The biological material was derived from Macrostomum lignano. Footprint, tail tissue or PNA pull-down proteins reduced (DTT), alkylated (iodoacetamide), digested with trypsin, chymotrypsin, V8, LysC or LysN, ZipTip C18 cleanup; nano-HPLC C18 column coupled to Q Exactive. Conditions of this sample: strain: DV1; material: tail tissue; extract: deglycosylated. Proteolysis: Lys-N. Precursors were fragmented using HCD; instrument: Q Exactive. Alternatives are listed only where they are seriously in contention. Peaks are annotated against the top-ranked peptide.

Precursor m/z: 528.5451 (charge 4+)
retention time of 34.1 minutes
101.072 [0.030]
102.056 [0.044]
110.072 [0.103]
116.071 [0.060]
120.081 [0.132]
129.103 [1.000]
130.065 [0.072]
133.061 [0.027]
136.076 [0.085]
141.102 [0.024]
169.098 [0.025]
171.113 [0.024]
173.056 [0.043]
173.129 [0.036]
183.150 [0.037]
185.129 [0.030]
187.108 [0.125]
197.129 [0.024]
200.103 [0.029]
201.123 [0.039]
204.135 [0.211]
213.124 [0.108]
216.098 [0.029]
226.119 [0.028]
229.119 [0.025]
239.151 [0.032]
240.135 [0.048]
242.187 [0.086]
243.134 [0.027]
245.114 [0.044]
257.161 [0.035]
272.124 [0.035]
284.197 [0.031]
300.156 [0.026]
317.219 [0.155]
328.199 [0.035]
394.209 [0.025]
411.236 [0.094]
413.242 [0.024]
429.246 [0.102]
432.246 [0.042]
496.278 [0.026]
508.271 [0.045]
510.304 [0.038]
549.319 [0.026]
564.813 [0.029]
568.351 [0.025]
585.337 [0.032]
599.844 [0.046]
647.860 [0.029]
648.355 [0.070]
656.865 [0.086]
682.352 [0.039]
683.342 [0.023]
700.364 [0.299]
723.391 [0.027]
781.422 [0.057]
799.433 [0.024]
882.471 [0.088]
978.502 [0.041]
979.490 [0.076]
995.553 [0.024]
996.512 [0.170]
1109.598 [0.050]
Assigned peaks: b7 = 700.36, y2 = 204.14, b10-H2O = 996.51, y3 = 317.22, y2-NH3 = 187.11, b4 = 429.25, b4-H2O = 411.24, y12 2+ = 656.87, y12-NH3 2+ = 648.36, b8-H2O = 781.42, b2-NH3 = 240.14, y11 2+ = 599.84, imm(E) = 102.06, y4 = 432.25, b7-H2O = 682.35, b5-H2O = 510.30, b3 = 328.20, internal VGD = 272.12, b2 = 257.16, b2-H2O = 239.15, b6 = 585.34, internal GLL = 284.20, imm(Q) = 101.07, y12-H2O 2+ = 647.86, y10 2+ = 549.32, internal PGLLD = 496.28, b8 = 799.43, b7-NH3 = 683.34
Leading candidate: KQATVGDVNTERPGLLDLKG, 0.99
Chemical formula: C90H155N27O31 | Theoretical neutral mass: 2110.1382 Da | Error: +6.2 ppm | Explained intensity: 43% | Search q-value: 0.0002